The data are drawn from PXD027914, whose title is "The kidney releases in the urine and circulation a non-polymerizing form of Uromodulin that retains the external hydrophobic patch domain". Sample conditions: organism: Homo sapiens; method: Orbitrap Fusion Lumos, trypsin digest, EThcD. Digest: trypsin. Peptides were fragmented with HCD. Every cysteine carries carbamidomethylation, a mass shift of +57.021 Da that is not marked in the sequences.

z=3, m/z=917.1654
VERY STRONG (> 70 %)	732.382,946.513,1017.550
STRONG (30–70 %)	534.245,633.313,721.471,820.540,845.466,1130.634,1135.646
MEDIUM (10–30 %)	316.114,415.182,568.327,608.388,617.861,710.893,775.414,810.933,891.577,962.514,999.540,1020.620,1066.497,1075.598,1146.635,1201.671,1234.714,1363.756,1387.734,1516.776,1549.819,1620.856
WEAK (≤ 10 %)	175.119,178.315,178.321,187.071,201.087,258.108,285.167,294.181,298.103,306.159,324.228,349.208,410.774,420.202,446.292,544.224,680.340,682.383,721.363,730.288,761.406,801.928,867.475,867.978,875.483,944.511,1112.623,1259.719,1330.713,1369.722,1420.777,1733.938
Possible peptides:
- VHNELQVMDPITLLAISNDALLTTK: 90%
Modified residues: none; Error: +0.4 ppm; Bonds covered: 9 of 24; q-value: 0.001; Observed mass: 2748.474 Da
Peak assignments: 1135.646 is y21++, 962.514 is y9, 1066.497 is b9, 1146.635 is y11, 1075.598 is y10, 944.511 is y9-H2O, 875.483 is y8, 349.208 is y3, 680.340 is b12-H2O++, 1259.719 is y12, 721.363 is b6
Further peaks fit a co-eluting peptide: AGRPLLIVAEDVEGEALATLVVNNMR (3+), giving 175.119 is y1, 285.167 is b3, 306.159 is y2, 420.202 is y3, 534.245 is y4, 608.388 is b6, 633.313 is y5, 721.471 is b7, 732.382 is y6, 820.540 is b8, 845.466 is y7, 891.577 is b9, 946.513 is y8, 1017.550 is y9, 1020.620 is b10, 1130.634 is y10, 1201.671 is y11, 1234.714 is b12, 1330.713 is y12, 1363.756 is b13, 1387.734 is y13, 1420.777 is b14, 1516.776 is y14, 1549.819 is b15, 1620.856 is b16, 1733.938 is b17